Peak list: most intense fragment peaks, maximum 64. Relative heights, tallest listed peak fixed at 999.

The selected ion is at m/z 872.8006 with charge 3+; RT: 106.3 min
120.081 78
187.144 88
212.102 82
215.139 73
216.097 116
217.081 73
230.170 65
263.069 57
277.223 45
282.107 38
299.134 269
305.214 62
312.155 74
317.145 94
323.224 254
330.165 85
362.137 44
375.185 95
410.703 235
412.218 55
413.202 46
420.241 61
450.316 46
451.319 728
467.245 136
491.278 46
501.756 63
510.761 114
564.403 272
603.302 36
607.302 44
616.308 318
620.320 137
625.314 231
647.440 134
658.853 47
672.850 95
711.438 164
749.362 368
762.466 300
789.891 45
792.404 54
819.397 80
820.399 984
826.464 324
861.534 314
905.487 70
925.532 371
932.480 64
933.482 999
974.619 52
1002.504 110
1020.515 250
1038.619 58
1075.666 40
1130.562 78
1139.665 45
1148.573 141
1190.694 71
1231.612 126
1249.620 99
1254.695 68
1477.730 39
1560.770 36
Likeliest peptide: (tmtpro)-DAEEAISQTIDTIVDM(ox)IK(tmtpro)
Match confidence: 99%
PTMs: a TMTpro tag on the N-terminus, oxidation on M16 and a TMTpro tag on K18 | Chemical formula: C100[13C]14H192N22[15N]4O40S | Calculated mass: 2615.3861 Da | Error: -2.3 ppm | Backbone bonds with an ion: 17 of 17 | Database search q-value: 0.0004 | Protein's organism: Homo sapiens
Marked peaks:
mz,ion
187.144,int(TI-CO)
215.139,int(TI)
216.097,int(SQ)
217.081,int(DT)
263.069,int(DM(ox))
299.134,int(SQT-H2O)
305.214,intact tag
312.155,int(TID-H2O)
317.145,int(SQT)
330.165,int(TID)
362.137,int(VDM(ox))
420.241,b1
451.319,y1
491.278,b2
564.403,y2
620.320,b3
647.440,y3-CH4SO
711.438,y3
749.362,b4
762.466,y4-CH4SO
792.404,a5
820.399,b5
826.464,y4
861.534,y5-CH4SO
905.487,a6
925.532,y5
933.482,b6
974.619,y6-CH4SO
1002.504,b7-H2O
1020.515,b7
1038.619,y6
1075.666,y7-CH4SO
1130.562,b8-H2O
1139.665,y7
1148.573,b8
1190.694,y8-CH4SO
1231.612,b9-H2O
1249.620,b9
1254.695,y8
1477.730,b11
1560.770,b12-H2O

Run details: The sample originates from Homo sapiens. The protease here was trypsin. Which instrument and fragmentation? Orbitrap Exploris 480 and HCD.